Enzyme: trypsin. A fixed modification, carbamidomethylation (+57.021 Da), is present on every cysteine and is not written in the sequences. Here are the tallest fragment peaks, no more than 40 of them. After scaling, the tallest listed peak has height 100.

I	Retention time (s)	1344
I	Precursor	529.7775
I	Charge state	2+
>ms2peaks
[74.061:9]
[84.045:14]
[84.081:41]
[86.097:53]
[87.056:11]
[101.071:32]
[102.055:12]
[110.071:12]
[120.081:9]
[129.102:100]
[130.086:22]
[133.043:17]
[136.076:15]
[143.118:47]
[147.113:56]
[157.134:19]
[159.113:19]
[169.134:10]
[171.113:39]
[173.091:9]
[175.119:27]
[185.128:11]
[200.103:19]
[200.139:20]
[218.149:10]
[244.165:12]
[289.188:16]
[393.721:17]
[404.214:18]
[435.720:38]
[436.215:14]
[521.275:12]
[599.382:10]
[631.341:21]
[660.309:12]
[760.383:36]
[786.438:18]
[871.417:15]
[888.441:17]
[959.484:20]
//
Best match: VAQENLDAAK, probability 99%
Modifications: none
Elemental formula: C44H75N13O17
Calculated mass: 1057.5404 Da
Bond coverage: 8 of 9
Neutral mass: 1057.540 Da
Order not fixed by the main ion series: N5-L6
Assigned peaks:
  84.045 immonium E-H2O
  84.081 immonium K-NH3
  86.097 immonium L/I
  87.056 immonium N
  101.071 immonium Q
  102.055 immonium E
  129.102 y1-H2O
  130.086 y1-NH3
  143.118 a2
  147.113 y1
  171.113 b2
  200.103 internal AQ
  200.139 y2-H2O
  218.149 y2
  289.188 y3
  404.214 y4
  435.720 y8-H2O^2+
  436.215 y8-NH3^2+
  631.341 y6
  760.383 y7
  871.417 y8-NH3
  888.441 y8
  959.484 y9